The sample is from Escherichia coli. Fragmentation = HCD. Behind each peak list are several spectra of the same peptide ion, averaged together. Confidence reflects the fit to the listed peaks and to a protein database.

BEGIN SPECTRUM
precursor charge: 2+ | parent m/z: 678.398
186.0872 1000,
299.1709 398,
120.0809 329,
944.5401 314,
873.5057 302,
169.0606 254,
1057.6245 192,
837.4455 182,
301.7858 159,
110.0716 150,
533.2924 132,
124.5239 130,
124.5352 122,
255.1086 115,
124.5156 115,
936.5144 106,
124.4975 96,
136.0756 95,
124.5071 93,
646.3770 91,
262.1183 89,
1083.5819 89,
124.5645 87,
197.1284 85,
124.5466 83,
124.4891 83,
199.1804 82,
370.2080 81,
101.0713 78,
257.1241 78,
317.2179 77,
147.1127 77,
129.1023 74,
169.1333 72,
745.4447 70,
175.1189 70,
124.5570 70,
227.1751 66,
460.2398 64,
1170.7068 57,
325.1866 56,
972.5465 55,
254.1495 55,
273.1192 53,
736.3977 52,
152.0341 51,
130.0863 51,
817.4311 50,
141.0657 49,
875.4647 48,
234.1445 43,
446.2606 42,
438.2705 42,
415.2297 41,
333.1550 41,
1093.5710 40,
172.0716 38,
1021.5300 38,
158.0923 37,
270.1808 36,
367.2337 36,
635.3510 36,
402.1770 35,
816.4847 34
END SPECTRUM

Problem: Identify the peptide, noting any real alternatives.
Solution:
1. GQILAGAVISEGIK, probability 99%

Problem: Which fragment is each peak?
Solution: imm Q (101.0713) | y1-H2O (129.1023) | y1-NH3 (130.0863) | y1 (147.1127) | a2 (158.0923) | b2-NH3 (169.0606) | b2 (186.0872) | internal IL-CO (199.1804) | internal IL (227.1751) | b3 (299.1709) | y3 (317.2179) | y4 (446.2606) | y5 (533.2924) | y6 (646.3770) | y7 (745.4447) | y8 (816.4847) | y9 (873.5057) | y10 (944.5401) | y11 (1057.6245) | y12 (1170.7068)

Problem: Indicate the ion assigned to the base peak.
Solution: m/z 186.0872 is assigned as b2, that is, the first 2 residues (GQ), charge 1+.

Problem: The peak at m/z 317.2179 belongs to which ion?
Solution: Ion y3 is the peak at m/z 317.2179: the last 3 residues (GIK), charge 1+.

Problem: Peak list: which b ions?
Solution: b2 and b3.

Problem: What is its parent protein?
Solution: Biotin sulfoxide reductase (bisC, P20099), residues 693 to 706.